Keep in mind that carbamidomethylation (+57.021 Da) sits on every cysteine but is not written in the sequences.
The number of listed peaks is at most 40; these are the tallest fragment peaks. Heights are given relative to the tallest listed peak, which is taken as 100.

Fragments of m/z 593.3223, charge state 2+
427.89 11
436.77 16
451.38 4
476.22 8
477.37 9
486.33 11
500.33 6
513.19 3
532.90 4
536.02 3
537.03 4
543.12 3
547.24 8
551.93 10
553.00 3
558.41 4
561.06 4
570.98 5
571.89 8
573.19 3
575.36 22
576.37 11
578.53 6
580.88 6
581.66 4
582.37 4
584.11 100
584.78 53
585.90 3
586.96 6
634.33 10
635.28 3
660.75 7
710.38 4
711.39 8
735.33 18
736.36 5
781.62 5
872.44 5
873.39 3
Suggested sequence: LTVHTSAPFGR 0.99
Modifications: none
Theoretical neutral mass: 1184.6302 Da
Bond coverage: 6 of 10
Observed mass: 1184.630 Da
Residues whose order the peaks leave open: L1-T2, P8-R11
Identified fragments:
ion	m/z
y4	476.22
y5	547.24
y6	634.33
y7	735.33
y8	872.44
y8++	436.77
y9++	486.33
b7	710.38
y8-H2O++	427.89
y9-H2O++	477.37
precursor-H2O++	584.11
y6 13C	635.28
y7 13C	736.36
y8 13C	873.39

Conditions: Proteins were cut into peptides with trypsin. Measured on LTQ Orbitrap Velos (CID). Fragment tolerance: 0.5 m/z.